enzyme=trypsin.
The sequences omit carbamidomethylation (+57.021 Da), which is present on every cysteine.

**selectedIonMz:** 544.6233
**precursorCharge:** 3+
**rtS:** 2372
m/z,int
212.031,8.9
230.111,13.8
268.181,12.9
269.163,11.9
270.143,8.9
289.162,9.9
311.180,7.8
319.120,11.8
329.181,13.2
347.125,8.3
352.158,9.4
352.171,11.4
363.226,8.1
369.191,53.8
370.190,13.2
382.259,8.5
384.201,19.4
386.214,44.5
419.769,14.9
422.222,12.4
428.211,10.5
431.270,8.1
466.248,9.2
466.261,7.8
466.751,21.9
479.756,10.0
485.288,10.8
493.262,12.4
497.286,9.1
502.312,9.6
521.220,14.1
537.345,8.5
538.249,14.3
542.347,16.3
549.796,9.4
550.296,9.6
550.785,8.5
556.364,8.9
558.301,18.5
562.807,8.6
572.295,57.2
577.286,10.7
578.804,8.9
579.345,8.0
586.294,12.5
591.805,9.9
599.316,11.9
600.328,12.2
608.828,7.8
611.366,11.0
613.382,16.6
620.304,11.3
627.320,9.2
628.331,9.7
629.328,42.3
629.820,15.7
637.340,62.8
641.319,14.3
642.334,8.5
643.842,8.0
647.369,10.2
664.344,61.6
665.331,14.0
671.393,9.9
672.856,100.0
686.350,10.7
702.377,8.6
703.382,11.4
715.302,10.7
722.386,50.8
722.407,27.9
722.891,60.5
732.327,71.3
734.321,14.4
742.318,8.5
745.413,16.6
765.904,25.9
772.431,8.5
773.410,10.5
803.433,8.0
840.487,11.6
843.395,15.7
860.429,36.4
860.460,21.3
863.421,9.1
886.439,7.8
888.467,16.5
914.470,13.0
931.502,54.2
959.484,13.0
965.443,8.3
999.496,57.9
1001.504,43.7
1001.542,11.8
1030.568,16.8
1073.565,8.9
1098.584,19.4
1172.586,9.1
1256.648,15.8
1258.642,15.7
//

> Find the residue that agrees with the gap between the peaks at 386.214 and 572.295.
A difference of 186.081 is observed; it matches tryptophan (W), residue mass 186.079.

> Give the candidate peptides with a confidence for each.
1) TSVAGTVRKCWPNR - 99%

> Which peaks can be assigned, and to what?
[(270.14, "b3-H2O"), (289.16, "y2"), (329.18, "internal VAGT"), (369.19, "y3-NH3"), (386.21, "y3"), (558.30, "y8^2"), (572.30, "y4"), (608.83, "y9^2"), (628.33, "y10-H2O^2"), (637.34, "y10^2"), (664.34, "y11-NH3^2"), (672.86, "y11^2"), (715.30, "y5-NH3"), (722.39, "y12^2"), (722.89, "y12^2 M+1"), (732.33, "y5"), (765.90, "y13^2"), (772.43, "b8"), (843.40, "y6-NH3"), (860.43, "y6"), (999.50, "y7-NH3"), (1098.58, "y8-NH3"), (1256.65, "y10-NH3")]

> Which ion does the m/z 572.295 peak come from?
Peak at m/z 572.295, assigned y4: the last 4 residues (WPNR), charge 1+.

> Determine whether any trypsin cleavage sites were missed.
2, on the C-terminal side of R8 and K9.